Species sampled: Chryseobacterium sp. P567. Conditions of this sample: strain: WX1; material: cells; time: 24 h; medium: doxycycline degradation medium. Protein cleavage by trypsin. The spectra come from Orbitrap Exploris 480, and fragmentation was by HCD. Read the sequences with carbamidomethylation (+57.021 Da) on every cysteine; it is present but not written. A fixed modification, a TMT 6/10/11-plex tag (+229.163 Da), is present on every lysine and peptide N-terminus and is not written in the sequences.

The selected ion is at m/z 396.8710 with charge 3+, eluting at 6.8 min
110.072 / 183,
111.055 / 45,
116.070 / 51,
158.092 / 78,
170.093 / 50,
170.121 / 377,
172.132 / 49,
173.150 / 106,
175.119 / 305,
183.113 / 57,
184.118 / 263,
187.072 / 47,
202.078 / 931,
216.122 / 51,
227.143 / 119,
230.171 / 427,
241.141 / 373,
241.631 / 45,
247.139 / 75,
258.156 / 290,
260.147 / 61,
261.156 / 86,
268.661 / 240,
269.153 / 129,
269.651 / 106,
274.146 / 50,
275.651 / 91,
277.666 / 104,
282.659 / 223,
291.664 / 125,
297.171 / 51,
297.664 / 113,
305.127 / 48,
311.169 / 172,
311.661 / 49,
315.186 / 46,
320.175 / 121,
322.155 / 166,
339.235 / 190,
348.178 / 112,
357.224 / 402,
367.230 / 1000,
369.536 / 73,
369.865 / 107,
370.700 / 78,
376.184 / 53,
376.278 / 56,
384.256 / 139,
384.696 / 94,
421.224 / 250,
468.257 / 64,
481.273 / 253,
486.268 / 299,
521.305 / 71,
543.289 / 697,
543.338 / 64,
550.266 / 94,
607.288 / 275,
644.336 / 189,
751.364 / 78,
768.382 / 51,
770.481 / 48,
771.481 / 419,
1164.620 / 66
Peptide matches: {"HNTGEVM(ox)R": "99%"}
Mods: oxidation on M7 | Precursor error: -0.7 ppm | Explained intensity: 61% | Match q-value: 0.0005 | From protein: 3-hydroxyacyl-CoA dehydrogenase (EU348_03945, A0A411DJ02)
Labelled peaks: 175.12 y1, 322.16 y2, 421.22 y3, 550.27 y4, 607.29 y5, 367.23 b1, 184.12 b1 2+, 481.27 b2, 241.14 b2 2+, 291.66 b3 2+, 320.18 b4 2+, 768.38 b5, 384.70 b5 2+, 158.09 y1-NH3, 258.16 y2-CH4SO, 305.13 y2-NH3, 357.22 y3-CH4SO, 486.27 y4-CH4SO, 543.29 y5-CH4SO, 644.34 y6-CH4SO, 282.66 b3-H2O 2+, 311.17 b4-H2O 2+, 311.66 b4-NH3 2+, 751.36 b5-NH3, 376.18 b5-NH3 2+, 339.24 a1, 110.07 immonium H, 230.17 whole tag